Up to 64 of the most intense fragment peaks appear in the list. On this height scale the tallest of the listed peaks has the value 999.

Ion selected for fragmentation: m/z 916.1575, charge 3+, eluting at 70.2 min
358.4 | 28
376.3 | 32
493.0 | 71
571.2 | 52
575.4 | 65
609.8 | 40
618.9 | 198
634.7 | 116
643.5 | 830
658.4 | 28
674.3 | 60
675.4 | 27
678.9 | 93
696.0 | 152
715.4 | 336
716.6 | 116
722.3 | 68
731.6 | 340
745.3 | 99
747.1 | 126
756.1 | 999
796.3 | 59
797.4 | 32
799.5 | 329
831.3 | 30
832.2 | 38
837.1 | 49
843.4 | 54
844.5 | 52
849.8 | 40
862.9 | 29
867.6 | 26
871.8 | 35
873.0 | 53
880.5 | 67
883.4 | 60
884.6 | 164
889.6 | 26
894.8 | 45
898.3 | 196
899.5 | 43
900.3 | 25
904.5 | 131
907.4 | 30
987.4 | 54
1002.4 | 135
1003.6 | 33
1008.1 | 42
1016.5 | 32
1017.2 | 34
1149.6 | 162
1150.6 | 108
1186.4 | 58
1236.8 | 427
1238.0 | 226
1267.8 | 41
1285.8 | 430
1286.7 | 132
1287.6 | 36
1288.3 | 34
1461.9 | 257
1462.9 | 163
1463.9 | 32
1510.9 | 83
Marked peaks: 376.3: y1 +K(+229.16), 715.4: y4 +PNQ, 843.4: y5 +Q, 987.4: y7 +GS, 1285.8: y11, 643.5: y11^2, 678.9: y12^2 +A, 1510.9: y14 +PG, 756.1: y14^2, 799.5: y15^2 +S, 873.0: y16^2 +F, 575.4: b3 +(+229.16)-FTP, 674.3: b4 +V, 745.3: b5 +A, 1002.4: b7 +SK(+42.01), 1149.6: b8 +F, 1236.8: b9 +S, 618.9: b9^2, 696.0: b11^2 +PG, 1461.9: b12 +A, 731.6: b12^2, 837.1: b15^2 +PGG, 880.5: b16^2 +S, 1016.5: b19^2 +GSQ, 634.7: y11-H2O^2, 747.1: y14-H2O^2, 675.4: b4 isotope, 1150.6: b8 isotope, 1238.0: b9 isotope, 1286.7: y11 isotope, 1462.9: b12 isotope
Candidate: (+229.16)-FTPVASK(+42.01)FSPGAPGGSGSQPNQK(+229.16)
Match confidence: confident
Formula: C117[13C]8H194N30[15N]2O37; Theoretical neutral mass: 2745.4492 Da; Taxon: Homo sapiens; Precursor neutral mass: 2745.451 Da

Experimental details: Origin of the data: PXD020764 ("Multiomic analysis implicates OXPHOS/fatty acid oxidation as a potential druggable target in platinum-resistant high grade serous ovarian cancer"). Sample: Homo sapiens. Sample conditions: material: cells; health: high grade serous ovarian cancer; extract: acetyl-lysine peptide enrichment (acetylome); multiplexed conditions: cell line pairs (platinum-sensitive and resistant), carboplatin 8 h, 24 h or vehicle, plus bridge channel. Enzymatic digestion was performed using trypsin. The mass spectrometer used was Orbitrap Fusion, with CID as the fragmentation method. Low-resolution MS/MS; allow 0.5 m/z on fragment masses.